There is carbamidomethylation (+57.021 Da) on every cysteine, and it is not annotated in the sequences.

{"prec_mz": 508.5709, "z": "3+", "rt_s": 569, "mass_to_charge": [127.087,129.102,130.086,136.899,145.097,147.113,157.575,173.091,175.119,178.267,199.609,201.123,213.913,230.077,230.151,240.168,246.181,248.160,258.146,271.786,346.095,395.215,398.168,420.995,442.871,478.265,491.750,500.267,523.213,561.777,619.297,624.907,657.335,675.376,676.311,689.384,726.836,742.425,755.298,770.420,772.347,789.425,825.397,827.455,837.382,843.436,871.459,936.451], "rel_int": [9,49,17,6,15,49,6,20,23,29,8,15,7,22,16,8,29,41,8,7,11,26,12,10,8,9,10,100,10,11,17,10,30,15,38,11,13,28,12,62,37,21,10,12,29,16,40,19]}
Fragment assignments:
y1-H2O 129.102
y1-NH3 130.086
a2 145.097
y1 147.113
b2 173.091
y2-H2O 258.146
y4 523.213
y10^2 561.777
y11^2 619.297
y12^2 676.311
y13^2 726.836
y7 837.382
y8 936.451
Interpretation: ATNDSVVADKSCEK, probability 0.99
Modifications: only the fixed ones
Chemical formula: C60H102N18O26S
Theoretical neutral mass: 1522.6933 Da
Error: -1.6 ppm
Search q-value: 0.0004
Taxon: Mus musculus
Neutral mass: 1522.691 Da

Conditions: The sample under study is from Mus musculus. The study profiles the protein composition of 80S monosomes purified from nine adult mouse tissues to look for tissue-specific ribosome heterogeneity. It also profiles testes at 1, 2, 3 and 4 weeks after birth to follow ribosome composition during testis development. Conditions of this sample: material: liver; time: adult; extract: 80S ribosome (monosome) proteins. Enzyme used for proteolysis: trypsin. The fragmentation method was HCD, and the measurements were made on Orbitrap Fusion Lumos.